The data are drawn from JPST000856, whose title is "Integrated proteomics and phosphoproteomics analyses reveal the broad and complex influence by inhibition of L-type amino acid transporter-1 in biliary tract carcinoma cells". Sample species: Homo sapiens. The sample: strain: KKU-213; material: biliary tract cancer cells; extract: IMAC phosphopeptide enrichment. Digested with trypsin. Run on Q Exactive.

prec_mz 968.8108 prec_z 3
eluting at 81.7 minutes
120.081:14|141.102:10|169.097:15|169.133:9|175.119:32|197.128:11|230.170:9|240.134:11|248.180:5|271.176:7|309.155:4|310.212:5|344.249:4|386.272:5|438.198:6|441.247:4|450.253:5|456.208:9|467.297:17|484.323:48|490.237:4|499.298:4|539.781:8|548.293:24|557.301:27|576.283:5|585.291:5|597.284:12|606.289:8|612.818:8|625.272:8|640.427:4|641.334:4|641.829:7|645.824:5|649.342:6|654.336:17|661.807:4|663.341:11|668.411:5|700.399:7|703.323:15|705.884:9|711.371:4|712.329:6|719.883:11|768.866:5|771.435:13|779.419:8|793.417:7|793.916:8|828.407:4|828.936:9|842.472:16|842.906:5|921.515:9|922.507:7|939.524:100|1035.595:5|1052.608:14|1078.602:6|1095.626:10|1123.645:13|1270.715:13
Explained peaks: 120.081: imm. F | 141.102: PA-CO internal | 169.097: PA internal | 169.133: PV-CO internal | 175.119: y1 | 197.128: PV internal | 230.170: tag ion | 240.134: PAA internal | 271.176: y2-NH3 | 310.212: PVI internal | 386.272: b1 | 456.208: PAASE internal | 467.297: y4-NH3 | 484.323: y4 | 490.237: b7-H3PO4²⁺ | 597.284: b9-H3PO4²⁺ | 661.807: b10-H3PO4²⁺ | 668.411: b4-H3PO4 | 700.399: y6 | 712.329: b11-H3PO4²⁺ | 768.866: b12-H3PO4²⁺ | 771.435: y7 | 842.472: y8 | 921.515: y9-H2O | 922.507: y9-NH3 | 939.524: y9 | 1052.608: y10 | 1123.645: y11 | 1270.715: y12
Top hit: [TMT6plex]-RRGS[Phospho]SGS[Phospho]VDETLFALPAASEPVIR
Estimated probability: 0.30
Could also be: [TMT6plex]-RRGS[Phospho]S[Phospho]GSVDETLFALPAASEPVIR - 0.30; [TMT6plex]-RRGSS[Phospho]GS[Phospho]VDETLFALPAASEPVIR - 0.20; [TMT6plex]-RRGS[Phospho]SGSVDET[Phospho]LFALPAASEPVIR - 0.05